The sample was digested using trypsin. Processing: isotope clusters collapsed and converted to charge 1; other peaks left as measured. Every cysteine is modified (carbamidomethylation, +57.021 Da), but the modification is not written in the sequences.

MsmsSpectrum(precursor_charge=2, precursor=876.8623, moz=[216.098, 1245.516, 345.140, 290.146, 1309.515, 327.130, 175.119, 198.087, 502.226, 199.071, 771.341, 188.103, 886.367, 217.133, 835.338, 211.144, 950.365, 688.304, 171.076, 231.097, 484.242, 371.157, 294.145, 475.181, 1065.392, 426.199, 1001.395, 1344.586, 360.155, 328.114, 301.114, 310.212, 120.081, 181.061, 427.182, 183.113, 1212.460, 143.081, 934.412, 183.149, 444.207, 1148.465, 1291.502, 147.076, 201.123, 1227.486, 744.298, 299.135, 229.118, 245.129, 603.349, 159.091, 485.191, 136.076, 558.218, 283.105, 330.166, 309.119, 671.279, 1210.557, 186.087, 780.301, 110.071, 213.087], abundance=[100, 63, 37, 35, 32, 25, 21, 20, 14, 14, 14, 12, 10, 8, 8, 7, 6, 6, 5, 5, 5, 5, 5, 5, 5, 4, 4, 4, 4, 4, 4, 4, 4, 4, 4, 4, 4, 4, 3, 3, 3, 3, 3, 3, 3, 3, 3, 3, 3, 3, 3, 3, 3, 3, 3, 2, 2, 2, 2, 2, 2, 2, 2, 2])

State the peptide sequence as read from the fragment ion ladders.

Given a precursor m/z of 876.8623 and a charge of 2+, the neutral mass equals 1751.710 Da.

y series, reading in from the C-terminus, initial value water plus a proton (19.018):
y1 175.119: +156.101 = R
y2 290.146: +115.027 = D
y4 502.226: +212.080 = perhaps D + P (order unknown)
y5 688.304: +186.078 = W
y6 835.338: +147.034 = M(+15.99)
y7 950.365: +115.027 = D
y8 1065.392: +115.027 = D
y9 1212.460: +147.068 = F
y10 1309.515: +97.055 = P
Gap between the last y ion and the whole peptide (MH+): 443.20 = unidentified residues

b series, read from the N-terminus, starting from a proton (1.007):
b2 216.098: +215.091 = perhaps N + T, or Q + S (order unknown)
b3 345.140: +129.042 = E
b4 444.207: +99.067 = V

The steps fix <215.091>EVPFDDM(+15.99)W<212.080>DR, where a mass stands for residues that they leave open.

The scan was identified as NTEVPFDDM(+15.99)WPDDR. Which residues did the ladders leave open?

215.091: NT, 215.091 by calculation
212.080: PD, 212.080 by calculation
Whole peptide: calculated 1751.710 Da, measured 1751.710.

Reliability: 0.99
Peak labels:
* 120.081 = imm F
* 159.091 = imm W
* 175.119 = y1
* 188.103 = a2
* 198.087 = b2-H2O
* 199.071 = b2-NH3
* 201.123 = int EV-CO
* 213.087 = int PD
* 216.098 = b2
* 217.133 = int PF-CO
* 229.118 = int EV
* 231.097 = int TE
* 245.129 = int PF
* 290.146 = y2
* 327.130 = b3-H2O
* 328.114 = b3-NH3
* 330.166 = int TEV
* 345.140 = b3
* 360.155 = int PFD
* 426.199 = b4-H2O
* 427.182 = b4-NH3
* 444.207 = b4
* 475.181 = int PFDD
* 502.226 = y4
* 671.279 = y5-NH3
* 688.304 = y5
* 771.341 = y6-CH4SO
* 835.338 = y6
* 886.367 = y7-CH4SO
* 950.365 = y7
* 1001.395 = y8-CH4SO
* 1065.392 = y8
* 1148.465 = y9-CH4SO
* 1212.460 = y9
* 1245.516 = y10-CH4SO
* 1291.502 = y10-H2O
* 1309.515 = y10
* 1344.586 = y11-CH4SO